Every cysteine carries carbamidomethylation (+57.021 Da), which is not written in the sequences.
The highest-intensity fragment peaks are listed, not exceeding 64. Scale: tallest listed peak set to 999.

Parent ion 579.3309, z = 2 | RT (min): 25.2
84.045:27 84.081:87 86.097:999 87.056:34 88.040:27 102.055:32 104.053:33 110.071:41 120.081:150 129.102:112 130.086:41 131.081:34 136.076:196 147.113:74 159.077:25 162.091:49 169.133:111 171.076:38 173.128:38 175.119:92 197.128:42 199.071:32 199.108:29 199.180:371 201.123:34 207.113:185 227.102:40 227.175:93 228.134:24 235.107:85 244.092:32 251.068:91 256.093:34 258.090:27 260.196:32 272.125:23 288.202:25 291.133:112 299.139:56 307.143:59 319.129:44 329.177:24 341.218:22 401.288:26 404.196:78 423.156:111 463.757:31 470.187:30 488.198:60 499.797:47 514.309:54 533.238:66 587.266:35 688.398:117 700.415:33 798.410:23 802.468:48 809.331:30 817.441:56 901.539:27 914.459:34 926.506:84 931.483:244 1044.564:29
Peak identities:
- immonium E-18, 84.045
- immonium L/I, 86.097
- immonium N, 87.056
- immonium E, 102.055
- int GT-28, 131.081
- int GT, 159.077
- y1, 175.119
- a2, 199.180
- b2, 227.175
- int IN, 228.134
- int NE, 244.092
- y2, 288.202
- b3, 341.218
- y3, 401.288
- y6, 688.398
- y7, 817.441
- y8-17, 914.459
- y8, 931.483
- y9, 1044.564
Peptide candidates:
1. IINEGTELLR, 99%
Modifications: none | Theoretical neutral mass: 1156.6452 Da | Precursor error: +1.8 ppm | Intensity explained: 46% | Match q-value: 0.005

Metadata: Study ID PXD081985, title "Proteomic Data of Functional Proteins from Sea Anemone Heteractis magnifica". Conditions of this sample: organism: Heteractis magnifica; material: tentacle tissue. Cleavage enzyme: trypsin. Spectra were recorded on Q Exactive using HCD fragmentation.